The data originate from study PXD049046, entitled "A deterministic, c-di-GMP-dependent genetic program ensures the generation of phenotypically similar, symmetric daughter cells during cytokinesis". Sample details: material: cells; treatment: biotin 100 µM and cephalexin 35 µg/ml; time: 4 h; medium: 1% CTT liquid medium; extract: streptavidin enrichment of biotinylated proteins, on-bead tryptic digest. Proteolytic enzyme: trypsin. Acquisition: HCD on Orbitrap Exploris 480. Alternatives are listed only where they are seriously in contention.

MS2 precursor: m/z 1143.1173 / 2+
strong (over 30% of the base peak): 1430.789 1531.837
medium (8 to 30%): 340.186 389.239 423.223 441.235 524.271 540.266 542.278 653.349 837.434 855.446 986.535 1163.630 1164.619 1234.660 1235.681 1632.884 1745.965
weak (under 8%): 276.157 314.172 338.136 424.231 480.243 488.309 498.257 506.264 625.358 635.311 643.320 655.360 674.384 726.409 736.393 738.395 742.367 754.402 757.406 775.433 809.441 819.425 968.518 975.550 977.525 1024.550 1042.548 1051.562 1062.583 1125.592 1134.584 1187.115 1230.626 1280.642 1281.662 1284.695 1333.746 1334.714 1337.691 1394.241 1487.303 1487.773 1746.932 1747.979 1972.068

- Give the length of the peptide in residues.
  It has 21 residues.

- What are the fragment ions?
  y(2) +EK (276.157), y(3) +L (389.239), y(4) +V (488.309), y(5) +W (674.384), y(6) +T (775.433), y(8) +SL (975.550), y(9) +S (1062.583), y(10) +T (1163.630), y(11) +A (1234.660), y(12) +V (1333.746), y(13) +P (1430.789), y(14) +T (1531.837), y(15) +T (1632.884), y(16) +L (1745.965), y(18) +PE (1972.068), y(18)++ (986.535), b(3) +LAE (314.172), b(5) +PE (540.266), b(6) +L (653.349), b(7) +T (754.402), b(8) +T (855.446), b(10) +PV (1051.562), y(18)-H2O++ (977.525), y(19)-NH3++ (1042.548), b(7)-H2O (736.393), b(8)-H2O (837.434), a(6) (625.358), int PEL (340.186), int PELT (441.235), int PELTT (542.278)

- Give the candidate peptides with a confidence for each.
  LAEPELTTPVATSSLTWVLEK (confidence 0.99)

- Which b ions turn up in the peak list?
  b3, b5, b6, b7, b8 and b10.